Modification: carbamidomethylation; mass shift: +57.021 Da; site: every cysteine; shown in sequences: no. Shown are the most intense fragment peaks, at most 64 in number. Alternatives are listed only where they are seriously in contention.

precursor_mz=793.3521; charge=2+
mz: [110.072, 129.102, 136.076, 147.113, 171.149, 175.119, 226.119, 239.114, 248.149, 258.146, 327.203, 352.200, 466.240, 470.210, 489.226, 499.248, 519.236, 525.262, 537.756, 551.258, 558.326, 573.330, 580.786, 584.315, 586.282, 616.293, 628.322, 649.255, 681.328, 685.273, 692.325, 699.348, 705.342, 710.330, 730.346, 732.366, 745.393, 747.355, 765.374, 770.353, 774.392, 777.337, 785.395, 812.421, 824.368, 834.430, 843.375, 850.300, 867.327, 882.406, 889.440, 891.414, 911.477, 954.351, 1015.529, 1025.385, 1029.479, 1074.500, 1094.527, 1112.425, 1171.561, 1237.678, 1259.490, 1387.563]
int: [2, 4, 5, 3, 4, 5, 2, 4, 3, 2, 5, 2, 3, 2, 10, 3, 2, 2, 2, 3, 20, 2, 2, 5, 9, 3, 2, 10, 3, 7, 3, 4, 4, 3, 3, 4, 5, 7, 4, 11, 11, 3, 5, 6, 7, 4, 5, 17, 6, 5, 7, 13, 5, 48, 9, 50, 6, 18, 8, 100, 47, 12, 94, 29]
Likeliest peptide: VVQFSASW[+31.9898]CGPCR
Probability correct: 0.90
PTMs: dioxidation on W8
Monoisotopic mass: 1584.6813 Da
Intensity explained: 56%
Bonds covered: 9 of 12
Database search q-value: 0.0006
Measured neutral mass: 1584.690 Da
Order not fixed by the main ion series: G10-C12
Fragment ions: 171.149 -> a2, 175.119 -> y1, 327.203 -> b3, 489.226 -> y4, 649.255 -> y5, 685.273 -> y11-H2O²⁺, 850.300 -> y6-NH3, 867.327 -> y6, 954.351 -> y7, 1025.385 -> y8, 1112.425 -> y9, 1259.490 -> y10, 1387.563 -> y11

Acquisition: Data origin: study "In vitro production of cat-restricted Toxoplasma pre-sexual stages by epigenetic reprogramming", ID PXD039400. The study covers Homo sapiens and Toxoplasma gondii RH. Sample details: strain: RH AP2XII-1 mAID / AP2XI-2 mAID; material: infected human foreskin fibroblast cells; genotype: AP2XII-1 and AP2XI-2 conditional double knockdown (auxin-inducible degron); treatment: indole-3-acetic acid (AP2 depletion); time: 48 h; medium: DMEM with 10% fetal bovine serum. Protease used: trypsin. The instrument was Q Exactive HF.